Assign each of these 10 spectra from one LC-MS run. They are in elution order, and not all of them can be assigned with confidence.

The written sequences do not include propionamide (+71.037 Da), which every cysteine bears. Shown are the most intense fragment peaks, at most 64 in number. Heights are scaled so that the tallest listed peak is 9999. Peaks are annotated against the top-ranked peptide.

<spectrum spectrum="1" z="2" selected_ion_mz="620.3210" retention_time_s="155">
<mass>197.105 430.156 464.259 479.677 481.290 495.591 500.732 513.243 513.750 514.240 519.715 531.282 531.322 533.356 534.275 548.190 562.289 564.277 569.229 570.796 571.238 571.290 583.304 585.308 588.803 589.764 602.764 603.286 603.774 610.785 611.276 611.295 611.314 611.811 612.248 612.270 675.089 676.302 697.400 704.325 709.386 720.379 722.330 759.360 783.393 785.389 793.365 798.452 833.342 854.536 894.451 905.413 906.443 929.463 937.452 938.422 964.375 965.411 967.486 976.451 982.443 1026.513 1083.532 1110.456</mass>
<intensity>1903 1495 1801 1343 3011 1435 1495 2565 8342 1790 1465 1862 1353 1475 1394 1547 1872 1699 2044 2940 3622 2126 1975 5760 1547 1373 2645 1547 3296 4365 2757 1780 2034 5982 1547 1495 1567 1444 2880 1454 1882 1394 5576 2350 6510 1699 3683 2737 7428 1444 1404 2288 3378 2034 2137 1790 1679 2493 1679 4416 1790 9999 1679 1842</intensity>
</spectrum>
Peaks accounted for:
585.308  y_5+
759.360  y_6+ +C
929.463  y_8+ +AV
1026.513  y_9+ +P
481.290  b_5+
783.393  b_7+ +CQ
583.304  y_10-NH3++
197.105  b_2-NH3+
464.259  b_5-NH3+
611.314  precursor-H2O++
611.811  precursor-NH3++
Ranked matches:
#1 GRPAVCQPQGR | high
Precursor error: -2.2 ppm
Intensity explained: 26%
Bond coverage: 5 of 10
Protein's organism: Homo sapiens

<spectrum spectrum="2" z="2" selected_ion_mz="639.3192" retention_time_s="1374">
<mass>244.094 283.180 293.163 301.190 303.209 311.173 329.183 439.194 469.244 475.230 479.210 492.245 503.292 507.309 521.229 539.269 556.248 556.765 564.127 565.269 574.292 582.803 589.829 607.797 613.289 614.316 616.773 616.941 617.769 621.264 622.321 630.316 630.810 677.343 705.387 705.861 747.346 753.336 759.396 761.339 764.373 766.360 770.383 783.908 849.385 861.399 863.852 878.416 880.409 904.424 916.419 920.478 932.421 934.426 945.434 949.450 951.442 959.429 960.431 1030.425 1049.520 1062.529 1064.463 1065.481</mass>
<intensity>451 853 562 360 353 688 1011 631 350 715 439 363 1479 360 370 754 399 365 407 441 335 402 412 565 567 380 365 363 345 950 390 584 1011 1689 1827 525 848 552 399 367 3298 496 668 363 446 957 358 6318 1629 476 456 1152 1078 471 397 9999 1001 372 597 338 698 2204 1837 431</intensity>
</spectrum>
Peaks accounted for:
503.292  y_5+
677.343  y_6+ +C
764.373  y_7+ +S
878.416  y_8+ +N
949.450  y_9+ +A
475.230  y_9++
1062.529  y_10+ +L
329.183  b_3+ +NTL
747.346  y_7-NH3+
861.399  y_8-NH3+
932.421  y_9-NH3+
311.173  b_3-H2O+
301.190  a_3+
630.316  precursor-H2O++
630.810  precursor-NH3++
Ranked matches:
#1 NTLANSCGTGIR | very high
Precursor error: +3.5 ppm
Intensity explained: 53%
Bond coverage: 6 of 11

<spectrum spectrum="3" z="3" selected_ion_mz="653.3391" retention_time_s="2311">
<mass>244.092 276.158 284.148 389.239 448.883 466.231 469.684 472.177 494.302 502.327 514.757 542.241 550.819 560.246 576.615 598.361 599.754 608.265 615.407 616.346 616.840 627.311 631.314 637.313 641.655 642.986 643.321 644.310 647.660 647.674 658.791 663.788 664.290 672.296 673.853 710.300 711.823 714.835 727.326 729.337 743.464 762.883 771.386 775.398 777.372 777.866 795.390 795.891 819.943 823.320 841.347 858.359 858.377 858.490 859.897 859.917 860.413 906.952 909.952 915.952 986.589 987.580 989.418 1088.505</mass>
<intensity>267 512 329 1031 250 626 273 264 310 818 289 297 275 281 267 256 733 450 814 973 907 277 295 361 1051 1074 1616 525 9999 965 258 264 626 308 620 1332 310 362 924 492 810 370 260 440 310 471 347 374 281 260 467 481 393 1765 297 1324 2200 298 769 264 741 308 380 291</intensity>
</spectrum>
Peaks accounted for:
276.158  y_2+ +EK
389.239  y_3+ +L
502.327  y_4+ +L
743.464  y_6+ +IQ
608.265  b_8++
599.754  b_8-NH3++
647.660  precursor-NH3+++
Ranked matches:
#1 FLYCCEKWIQLLEK | high
Precursor error: +5.8 ppm
Intensity explained: 31%
Bond coverage: 4 of 13
Protein's organism: Homo sapiens

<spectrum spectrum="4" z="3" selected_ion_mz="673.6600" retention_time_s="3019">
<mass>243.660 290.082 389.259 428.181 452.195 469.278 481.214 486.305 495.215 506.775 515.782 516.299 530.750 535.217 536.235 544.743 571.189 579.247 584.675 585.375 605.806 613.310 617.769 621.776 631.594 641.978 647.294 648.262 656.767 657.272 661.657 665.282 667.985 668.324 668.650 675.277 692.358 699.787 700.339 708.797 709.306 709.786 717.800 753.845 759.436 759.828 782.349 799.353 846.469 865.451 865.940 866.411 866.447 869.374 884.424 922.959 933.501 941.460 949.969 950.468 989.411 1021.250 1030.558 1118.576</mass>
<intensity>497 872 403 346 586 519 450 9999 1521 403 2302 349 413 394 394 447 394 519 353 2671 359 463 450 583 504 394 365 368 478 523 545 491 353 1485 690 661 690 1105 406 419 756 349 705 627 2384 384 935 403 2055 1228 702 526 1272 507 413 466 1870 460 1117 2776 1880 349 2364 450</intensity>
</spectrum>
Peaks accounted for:
486.305  y_4+
585.375  y_5+ +V
759.436  y_7+ +SS
846.469  y_8+ +S
933.501  y_9+ +S
1030.558  y_10+ +P
515.782  y_10++
865.451  y_16++
922.959  y_17++ +D
290.082  b_2+ +CD
989.411  b_8+
495.215  b_8++
717.800  b_13++
469.278  y_4-NH3+
506.775  y_10-H2O++
535.217  b_9-NH3++
621.776  b_11-H2O++
665.282  b_12-H2O++
708.797  b_13-H2O++
667.985  precursor-NH3+++
Ranked matches:
#1 CDSFLHQSPSSSSVPTLR | high
Precursor error: +2.7 ppm
Intensity explained: 56%
Bond coverage: 8 of 17
Protein's organism: Homo sapiens

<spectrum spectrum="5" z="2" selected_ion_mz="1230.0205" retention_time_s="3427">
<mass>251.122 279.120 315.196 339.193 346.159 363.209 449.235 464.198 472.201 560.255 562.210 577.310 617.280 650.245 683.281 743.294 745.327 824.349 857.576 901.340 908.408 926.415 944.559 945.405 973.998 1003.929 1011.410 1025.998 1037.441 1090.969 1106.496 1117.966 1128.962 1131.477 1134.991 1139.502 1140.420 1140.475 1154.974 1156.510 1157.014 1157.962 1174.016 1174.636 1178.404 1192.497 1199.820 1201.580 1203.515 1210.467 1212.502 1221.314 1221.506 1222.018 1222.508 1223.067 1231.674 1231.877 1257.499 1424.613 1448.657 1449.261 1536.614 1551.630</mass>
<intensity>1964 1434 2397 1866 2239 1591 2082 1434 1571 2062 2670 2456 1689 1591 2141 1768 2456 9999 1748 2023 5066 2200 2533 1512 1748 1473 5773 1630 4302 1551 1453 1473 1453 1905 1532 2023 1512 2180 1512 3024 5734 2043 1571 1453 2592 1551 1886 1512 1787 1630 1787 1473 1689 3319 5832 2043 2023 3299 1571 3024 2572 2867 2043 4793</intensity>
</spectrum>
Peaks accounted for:
449.235  y_4+
824.349  y_8+
683.281  y_12++
1551.630  y_14+ +EG
1003.929  y_18++
1090.969  y_19++ +C
279.120  b_2+ +FM
908.408  b_7+
1037.441  b_8+ +E
251.122  a_2+
1221.506  precursor-NH3++
1222.018  precursor-NH3++ 13C
Ranked matches:
#1 FMCEVQVEGYNYTGM(ox)GNSTNK | high
Precursor error: +1.0 ppm
Intensity explained: 26%
Bond coverage: 7 of 20
Protein's organism: Homo sapiens

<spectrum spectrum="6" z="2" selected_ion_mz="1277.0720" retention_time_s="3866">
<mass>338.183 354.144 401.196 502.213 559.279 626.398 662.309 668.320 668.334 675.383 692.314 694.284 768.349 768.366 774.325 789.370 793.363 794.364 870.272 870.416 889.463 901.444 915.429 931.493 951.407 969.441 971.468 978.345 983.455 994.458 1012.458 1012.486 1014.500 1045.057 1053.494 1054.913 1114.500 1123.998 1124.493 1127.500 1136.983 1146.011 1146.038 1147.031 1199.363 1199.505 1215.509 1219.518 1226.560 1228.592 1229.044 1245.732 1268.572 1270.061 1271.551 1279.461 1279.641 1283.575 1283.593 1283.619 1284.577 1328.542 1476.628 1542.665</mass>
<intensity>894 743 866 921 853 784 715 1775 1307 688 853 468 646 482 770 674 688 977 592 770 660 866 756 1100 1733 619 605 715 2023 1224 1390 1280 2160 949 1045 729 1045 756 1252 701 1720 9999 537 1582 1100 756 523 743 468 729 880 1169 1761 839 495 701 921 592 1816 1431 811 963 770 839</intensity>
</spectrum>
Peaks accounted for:
338.183  y_2+ +YR
768.366  y_7+
915.429  y_8+ +F
1012.486  y_9+ +P
1127.500  y_10+ +D
1226.560  y_11+ +V
1283.593  y_12+ +G
1146.011  y_23++
662.309  b_7+
793.363  b_8+ +M
951.407  b_10+ +GT
1199.505  b_12+ +TM(ox)
994.458  y_9-H2O+
1136.983  y_23-H2O++
1268.572  precursor-NH3++
Ranked matches:
#1 YVPGSASMGTTM(ox)AGVDPFTGNSAYR | moderate
#2 YVPGSASM(ox)GTTMAGVDPFTGNSAYR | very low
Protein's organism: Homo sapiens

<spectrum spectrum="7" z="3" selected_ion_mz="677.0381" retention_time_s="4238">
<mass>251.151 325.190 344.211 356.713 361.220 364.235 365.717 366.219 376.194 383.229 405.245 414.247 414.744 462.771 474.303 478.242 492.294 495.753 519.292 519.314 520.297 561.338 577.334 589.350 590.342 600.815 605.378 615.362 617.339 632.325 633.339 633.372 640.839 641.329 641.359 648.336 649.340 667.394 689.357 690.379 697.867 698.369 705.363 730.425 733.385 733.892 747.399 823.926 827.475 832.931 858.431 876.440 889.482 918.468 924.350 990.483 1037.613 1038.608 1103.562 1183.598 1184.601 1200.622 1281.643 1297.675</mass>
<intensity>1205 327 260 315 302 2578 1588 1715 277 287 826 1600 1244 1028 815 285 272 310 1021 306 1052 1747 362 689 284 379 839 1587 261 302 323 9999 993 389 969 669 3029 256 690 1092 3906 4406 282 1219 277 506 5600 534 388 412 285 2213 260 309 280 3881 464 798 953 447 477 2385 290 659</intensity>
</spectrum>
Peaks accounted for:
690.379  y_14++
747.399  b_7+
1200.622  b_12+
1297.675  b_13+ +P
462.771  y_9-H2O++
633.339  y_13-NH3++
361.220  b_4-H2O+
632.325  b_6-H2O+
Ranked matches:
#1 LPAPPCPDPGALPGLGRSSR | low
Probably mixed in: LHLPTAPPPLNEGESLVSR (3+, m/z 676.37): b_2+ 251.151, b_3+ 364.235, y_4+ 474.303, y_5+ 561.338, b_6+ 633.372, b_7+ 730.425, b_8+ 827.475, y_8+ 876.440, y_9+ 990.483, b_10+ 1037.613, y_10+ 1103.562

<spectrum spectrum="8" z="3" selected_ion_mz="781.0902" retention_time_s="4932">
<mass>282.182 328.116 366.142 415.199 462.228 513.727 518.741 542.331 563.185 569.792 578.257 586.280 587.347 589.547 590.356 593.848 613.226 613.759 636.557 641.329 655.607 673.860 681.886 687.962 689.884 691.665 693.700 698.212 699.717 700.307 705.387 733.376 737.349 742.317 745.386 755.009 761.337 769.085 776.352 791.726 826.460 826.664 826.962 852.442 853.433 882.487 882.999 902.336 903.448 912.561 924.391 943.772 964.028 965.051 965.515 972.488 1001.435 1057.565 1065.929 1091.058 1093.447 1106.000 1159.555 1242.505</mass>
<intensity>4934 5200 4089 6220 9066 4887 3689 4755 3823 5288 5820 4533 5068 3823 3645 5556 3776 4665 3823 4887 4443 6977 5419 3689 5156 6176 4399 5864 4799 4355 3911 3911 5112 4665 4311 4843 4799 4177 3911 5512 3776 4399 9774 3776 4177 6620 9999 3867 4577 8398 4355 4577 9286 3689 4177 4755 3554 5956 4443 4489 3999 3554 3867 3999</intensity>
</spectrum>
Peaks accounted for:
912.561  y_8+
882.487  y_16++
964.028  y_17++ +Y
415.199  b_3+ +DLW
578.257  b_4+ +Y
Ranked matches:
#1 DLWYLDTEKPPAPSQVQLIK | low

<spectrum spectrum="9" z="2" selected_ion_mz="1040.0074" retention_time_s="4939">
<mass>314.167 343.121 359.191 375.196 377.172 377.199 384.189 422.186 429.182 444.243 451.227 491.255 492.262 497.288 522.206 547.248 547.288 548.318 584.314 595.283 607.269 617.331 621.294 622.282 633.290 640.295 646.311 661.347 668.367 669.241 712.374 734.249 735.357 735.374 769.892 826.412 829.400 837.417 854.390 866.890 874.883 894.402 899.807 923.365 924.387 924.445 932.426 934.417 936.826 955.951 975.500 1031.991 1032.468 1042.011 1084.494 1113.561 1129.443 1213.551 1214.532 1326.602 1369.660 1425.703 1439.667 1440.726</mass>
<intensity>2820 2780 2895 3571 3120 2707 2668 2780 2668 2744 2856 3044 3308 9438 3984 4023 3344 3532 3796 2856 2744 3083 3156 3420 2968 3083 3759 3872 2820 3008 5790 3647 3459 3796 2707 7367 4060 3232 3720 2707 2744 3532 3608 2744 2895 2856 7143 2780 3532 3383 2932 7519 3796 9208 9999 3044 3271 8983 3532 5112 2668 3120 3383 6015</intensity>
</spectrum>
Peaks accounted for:
497.288  y_5+
584.314  y_6+ +S
712.374  y_7+ +Q
826.412  y_8+ +N
1084.494  y_10+ +EE
1213.551  y_11+ +E
607.269  y_11++
1326.602  y_12+ +L
640.295  b_5+
622.282  b_5-H2O+
735.374  b_6-H2O+
Ranked matches:
#1 FSIEYLLEEENQSGPPAR | high
Precursor error: +2.2 ppm
Intensity explained: 25%
Bond coverage: 8 of 17
Protein's organism: Homo sapiens

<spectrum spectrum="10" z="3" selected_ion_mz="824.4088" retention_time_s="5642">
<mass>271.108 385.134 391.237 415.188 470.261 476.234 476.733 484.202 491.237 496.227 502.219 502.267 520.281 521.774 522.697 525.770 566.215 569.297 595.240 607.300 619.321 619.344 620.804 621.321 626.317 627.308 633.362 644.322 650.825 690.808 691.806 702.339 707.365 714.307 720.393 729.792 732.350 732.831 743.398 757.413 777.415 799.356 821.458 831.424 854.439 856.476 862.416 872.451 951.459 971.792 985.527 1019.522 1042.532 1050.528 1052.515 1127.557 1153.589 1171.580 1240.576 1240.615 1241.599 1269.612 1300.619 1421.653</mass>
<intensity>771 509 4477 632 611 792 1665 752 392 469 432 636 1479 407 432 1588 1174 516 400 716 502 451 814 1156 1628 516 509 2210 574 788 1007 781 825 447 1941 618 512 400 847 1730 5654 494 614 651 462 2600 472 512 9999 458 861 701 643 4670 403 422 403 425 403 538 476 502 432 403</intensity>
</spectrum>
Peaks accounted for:
391.237  y_3+ +PFK
520.281  y_4+ +E
633.362  y_5+ +I
720.393  y_6+ +S
777.415  y_7+ +G
951.459  y_8+ +C
476.234  y_8++
1050.528  y_9+ +V
525.770  y_9++
607.300  y_10++ +Y
1300.619  y_11+ +S
650.825  y_11++
644.322  b_6+
757.413  b_7+ +L
856.476  b_8+ +V
985.527  b_9+ +E
1042.532  b_10+ +G
1171.580  b_11+ +E
1421.653  b_13+ +SY
502.267  y_4-H2O+
799.356  y_14-H2O++
626.317  b_6-H2O+
627.308  b_6-NH3+
1153.589  b_11-H2O+
1240.615  b_12-H2O+
1241.599  b_12-NH3+
470.261  int. LDQL
Ranked matches:
#1 ISSLDQLVEGESYVCGSIEPFK | very high
Precursor error: +4.4 ppm
Intensity explained: 67%
Bond coverage: 14 of 21
Protein's organism: Homo sapiens

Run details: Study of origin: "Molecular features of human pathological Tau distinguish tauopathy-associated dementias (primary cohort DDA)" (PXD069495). Sample species: Homo sapiens. Proteins were subjected to digestion with trypsin. Analysis was carried out on timsTOF Pro.